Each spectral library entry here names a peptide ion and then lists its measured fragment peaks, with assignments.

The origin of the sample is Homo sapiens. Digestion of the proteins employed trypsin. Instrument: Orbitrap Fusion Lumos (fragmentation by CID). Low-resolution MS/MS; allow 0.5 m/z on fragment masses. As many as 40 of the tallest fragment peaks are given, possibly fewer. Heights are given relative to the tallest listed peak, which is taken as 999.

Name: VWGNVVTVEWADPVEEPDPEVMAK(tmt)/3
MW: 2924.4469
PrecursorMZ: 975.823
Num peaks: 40
376.3 110 y1
447.3 137 y2
452.4 160 y6^2
558.5 454 y8^2
578.4 497 y3
579.3 139 y3 isotope
623.0 121 y9^2
677.4 137 y4
687.6 92 y10^2
785.6 618 y12^2
786.5 99
810.3 126
827.4 151
838.4 166 b8-17
839.4 97 b8-17 isotope
843.1 671 y13^2
844.0 149
855.5 297 b8
856.4 161 b8 isotope
878.3 109 y14^2
879.0 146
903.5 176 y6
1036.3 999 y16^2
1037.1 313
1085.8 152 y17^2
1115.7 570 y8
1116.6 384 y8 isotope
1136.4 344 y18^2
1137.1 115
1170.6 89 b10
1175.0 237 b21^2
1175.6 104
1186.1 106 y19^2
1241.7 239 b11
1242.7 229 b11 isotope
1244.6 113 y9
1356.8 201 b12
1357.7 219
1811.0 104 b16
1811.9 154
Probability correct: 0.99

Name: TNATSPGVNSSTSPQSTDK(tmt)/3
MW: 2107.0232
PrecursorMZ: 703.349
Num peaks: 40
376.3 59 y1
440.1 35
443.9 55
452.8 257 y6^2
457.2 111 b5-18
458.1 53
475.1 110 b5
491.2 184 y2
496.4 119 y7^2
522.3 43
546.7 33
588.4 36
590.4 53 y9^2
592.3 52 y3
593.6 59
625.3 36
633.8 103 y10^2
671.4 51
679.5 75
682.2 62
685.5 183
691.2 846 y11^2
693.3 33
710.3 34 b8-18
711.3 57 b8-17
728.2 122 b8
729.2 39 b8 isotope
759.0 56 b16^2
791.5 35
799.5 56
800.3 55
808.6 50
809.4 44
817.6 999 y14^2
842.5 36 b9
852.2 39
861.1 247 y15^2
911.5 39
1117.4 39 b12
1204.5 81 b13
Probability correct: 0.99

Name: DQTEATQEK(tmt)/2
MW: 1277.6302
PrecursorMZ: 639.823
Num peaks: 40
244.0 157 b2
271.1 543
365.2 162
366.1 424
370.0 221
376.1 405 y1
444.1 179
447.1 227
473.8 230
505.3 999 y2
506.1 175 y2 isotope
518.3 519 y7^2
522.4 150
524.6 202
541.8 619
551.6 255
552.6 196
558.1 249
573.2 187
574.2 189
585.6 181
589.3 242
591.4 264
594.1 190
596.0 193
613.5 163
617.2 190
619.7 196
621.9 908
622.8 317
630.8 733 precursor-18^2
734.3 388 y4
735.3 206 y4 isotope
756.2 395 b7-18
758.4 159
805.4 227 y5
846.4 156
907.5 302
934.5 263 y6
1035.6 151 y7
Probability correct: 0.99

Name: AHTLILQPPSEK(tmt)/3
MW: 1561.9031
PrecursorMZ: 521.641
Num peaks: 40
274.1 17
282.0 16
283.0 16
284.0 18
376.2 31 y1
380.7 11
384.8 46
389.3 52 b7^2
393.8 999 y5^2
394.8 19
423.3 12
437.8 41 b8^2
448.7 15
457.8 35 y6^2
472.4 16
473.1 12
475.0 11
485.2 24
503.9 26
505.1 34
506.0 29
509.7 37
510.3 13
512.7 36
513.3 17
514.5 12
515.6 73
529.9 15
536.3 25 b5
571.2 18
585.5 13
594.8 20
649.4 24 b6
689.4 33 y4
759.4 15
769.4 23 y5-17
777.4 357 b7
778.4 92 b7 isotope
786.4 40 y5
787.2 12
Probability correct: 0.99